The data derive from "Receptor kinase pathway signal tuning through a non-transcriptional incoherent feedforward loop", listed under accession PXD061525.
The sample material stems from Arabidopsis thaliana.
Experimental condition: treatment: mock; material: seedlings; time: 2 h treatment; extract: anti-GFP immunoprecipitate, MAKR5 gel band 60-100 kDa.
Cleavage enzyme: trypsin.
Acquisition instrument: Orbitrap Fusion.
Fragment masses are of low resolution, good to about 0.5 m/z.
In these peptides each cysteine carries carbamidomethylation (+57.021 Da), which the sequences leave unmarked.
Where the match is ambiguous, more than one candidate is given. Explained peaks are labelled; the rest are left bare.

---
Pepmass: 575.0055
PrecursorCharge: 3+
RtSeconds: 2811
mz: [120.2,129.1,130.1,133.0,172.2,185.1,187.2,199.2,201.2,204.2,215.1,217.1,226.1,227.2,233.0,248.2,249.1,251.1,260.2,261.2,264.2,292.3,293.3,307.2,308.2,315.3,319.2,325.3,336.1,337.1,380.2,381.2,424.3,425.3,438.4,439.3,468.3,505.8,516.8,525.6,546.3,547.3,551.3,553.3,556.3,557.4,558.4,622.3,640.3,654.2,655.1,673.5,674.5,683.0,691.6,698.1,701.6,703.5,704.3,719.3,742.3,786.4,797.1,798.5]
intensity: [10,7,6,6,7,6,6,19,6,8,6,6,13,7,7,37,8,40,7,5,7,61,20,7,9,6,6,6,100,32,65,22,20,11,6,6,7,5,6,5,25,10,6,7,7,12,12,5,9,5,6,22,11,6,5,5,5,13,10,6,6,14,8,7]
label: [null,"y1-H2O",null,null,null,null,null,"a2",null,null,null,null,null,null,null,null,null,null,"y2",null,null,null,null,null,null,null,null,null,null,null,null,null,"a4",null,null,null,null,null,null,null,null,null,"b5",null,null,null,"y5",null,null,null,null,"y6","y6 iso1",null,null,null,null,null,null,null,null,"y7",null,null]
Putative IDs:
1. LLPQVLDSALDAQVLK [90%]
Mods: none | Matched intensity: 14% | Bonds covered: 5 of 15 | Measured neutral mass: 1721.995 Da | Order not shown by the fragments: L1-V5, L6-A9, A12-V14, L15-K16